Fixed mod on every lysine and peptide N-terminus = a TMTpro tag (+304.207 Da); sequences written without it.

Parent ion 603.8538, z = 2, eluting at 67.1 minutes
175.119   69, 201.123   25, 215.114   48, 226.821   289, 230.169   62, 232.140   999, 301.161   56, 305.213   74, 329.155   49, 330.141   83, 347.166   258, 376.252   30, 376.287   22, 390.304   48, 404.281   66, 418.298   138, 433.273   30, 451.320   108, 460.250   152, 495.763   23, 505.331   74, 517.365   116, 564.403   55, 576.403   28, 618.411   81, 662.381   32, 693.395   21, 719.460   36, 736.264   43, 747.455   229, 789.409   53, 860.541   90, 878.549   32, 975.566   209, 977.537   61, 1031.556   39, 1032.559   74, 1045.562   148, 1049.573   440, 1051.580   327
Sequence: LSLELN(deam)GR (near certain, 99%)
Monoisotopic mass: 1205.6940 Da
Mass error: -0.8 ppm
Residues the ladder does not order: none
Assigned peaks: [(175.119, "y1"), (201.123, "internal SL"), (215.114, "y2-NH3"), (232.140, "y2"), (305.213, "cleaved tag"), (329.155, "y3-H2O"), (330.141, "y3-NH3"), (347.166, "y3"), (390.304, "a1"), (418.298, "b1"), (460.250, "y4"), (505.331, "b2"), (618.411, "b3"), (719.460, "a4"), (747.455, "b4"), (789.409, "y7"), (860.541, "b5"), (975.566, "b6")]

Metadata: Digestion of the proteins employed trypsin. The data come from Orbitrap Fusion Lumos.